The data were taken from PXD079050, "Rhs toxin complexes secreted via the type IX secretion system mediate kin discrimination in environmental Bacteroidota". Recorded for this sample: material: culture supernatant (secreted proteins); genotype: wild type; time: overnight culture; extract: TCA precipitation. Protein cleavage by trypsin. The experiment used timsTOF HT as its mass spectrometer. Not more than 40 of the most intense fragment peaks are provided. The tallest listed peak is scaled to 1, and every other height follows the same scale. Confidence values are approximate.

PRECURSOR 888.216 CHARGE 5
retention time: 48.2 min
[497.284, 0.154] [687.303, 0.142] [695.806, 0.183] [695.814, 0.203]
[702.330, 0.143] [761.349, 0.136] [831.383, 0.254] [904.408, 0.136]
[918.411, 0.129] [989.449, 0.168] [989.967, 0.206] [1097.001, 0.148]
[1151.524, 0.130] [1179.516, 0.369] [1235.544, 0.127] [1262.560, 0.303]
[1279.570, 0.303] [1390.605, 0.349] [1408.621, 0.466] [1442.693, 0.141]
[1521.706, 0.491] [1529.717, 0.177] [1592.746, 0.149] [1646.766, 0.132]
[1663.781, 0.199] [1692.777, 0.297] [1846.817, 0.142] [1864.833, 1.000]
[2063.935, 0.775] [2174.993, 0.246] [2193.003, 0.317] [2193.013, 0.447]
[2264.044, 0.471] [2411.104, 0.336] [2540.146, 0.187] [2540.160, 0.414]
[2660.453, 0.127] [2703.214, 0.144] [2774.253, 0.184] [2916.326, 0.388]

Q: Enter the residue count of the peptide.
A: 40 amino acid residues.

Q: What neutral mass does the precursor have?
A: 4436.044 Da [(m/z − 1.00728) × 5].

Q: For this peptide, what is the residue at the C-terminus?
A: Arginine, symbol R.

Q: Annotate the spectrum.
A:
* 497.284 = y4
* 695.814 = b12-H2O++
* 702.330 = b6
* 761.349 = b13++
* 831.383 = b7
* 904.408 = y16++
* 918.411 = b8
* 989.449 = y18++
* 1097.001 = y20++
* 1151.524 = a10
* 1179.516 = b10
* 1262.560 = b11-H2O
* 1390.605 = b12-H2O
* 1408.621 = b12
* 1442.693 = y13
* 1521.706 = b13
* 1529.717 = y14
* 1592.746 = b14
* 1646.766 = b15-NH3
* 1663.781 = b15
* 1692.777 = y15
* 1846.817 = y17-H2O
* 1864.833 = y17
* 2174.993 = y20-H2O
* 2193.003 = y20
* 2264.044 = y21
* 2411.104 = y22
* 2540.160 = y23
* 2703.214 = y24
* 2774.253 = y25
* 2916.326 = y27

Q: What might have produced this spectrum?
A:
  RPNGYNQ[Deamidated]SNFTQIAAAYEFAQSIGDYSTNSPNHHGTPPQR [strong]
  RPN[Deamidated]GYNQSNFTQIAAAYEFAQSIGDYSTNSPNHHGTPPQR [very weak]

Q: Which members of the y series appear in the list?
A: y4, y13, y14, y15, y16, y17, y18, y20, y21, y22, y23, y24, y25 and y27.

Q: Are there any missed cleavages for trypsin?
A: No site was missed.

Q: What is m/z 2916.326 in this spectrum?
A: At m/z 2916.326 the ion is y27, which denotes the last 27 residues (AAAYEFAQSIGDYSTNSPNHHGTPPQR), charge 1+.

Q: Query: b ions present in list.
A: b6, b7, b8, b10, b12, b13, b14 and b15.